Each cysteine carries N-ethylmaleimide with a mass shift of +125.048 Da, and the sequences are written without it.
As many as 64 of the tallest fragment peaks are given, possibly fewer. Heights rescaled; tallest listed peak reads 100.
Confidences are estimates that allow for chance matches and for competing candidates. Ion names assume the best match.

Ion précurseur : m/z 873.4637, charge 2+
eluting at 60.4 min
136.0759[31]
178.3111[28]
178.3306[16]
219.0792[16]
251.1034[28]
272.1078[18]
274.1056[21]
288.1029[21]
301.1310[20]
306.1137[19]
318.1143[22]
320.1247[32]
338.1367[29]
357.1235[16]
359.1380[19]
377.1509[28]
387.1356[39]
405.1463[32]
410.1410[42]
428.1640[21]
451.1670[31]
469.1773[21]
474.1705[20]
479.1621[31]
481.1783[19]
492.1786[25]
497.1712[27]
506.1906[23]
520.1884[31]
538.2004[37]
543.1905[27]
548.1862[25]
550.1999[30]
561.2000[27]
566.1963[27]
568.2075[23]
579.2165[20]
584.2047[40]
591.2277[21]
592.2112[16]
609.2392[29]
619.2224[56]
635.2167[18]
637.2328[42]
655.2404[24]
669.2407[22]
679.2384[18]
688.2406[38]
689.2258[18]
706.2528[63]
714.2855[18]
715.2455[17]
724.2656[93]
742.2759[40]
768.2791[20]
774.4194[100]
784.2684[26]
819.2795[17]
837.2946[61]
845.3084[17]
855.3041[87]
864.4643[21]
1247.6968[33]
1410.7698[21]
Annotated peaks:
136.0759 immonium Y
774.4194 y13^2
864.4643 precursor-H2O^2
1247.6968 y11
1410.7698 y12
Suggested sequence: TPHYVQVVGYIDQVK
Assignment confidence: 0.60
Lower-ranked matches: anything else - 0.40
Neutral mass: 1744.913 Da

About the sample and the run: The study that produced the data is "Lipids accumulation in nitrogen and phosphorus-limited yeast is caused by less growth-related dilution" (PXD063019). The study's record names Yarrowia lipolytica and Rhodotorula toruloides. Experimental condition: strain: IFO0880; material: cells; method: label-free data-dependent acquisition, Orbitrap Fusion Lumos. Proteins were proteolysed with trypsin. Fragmentation method: HCD.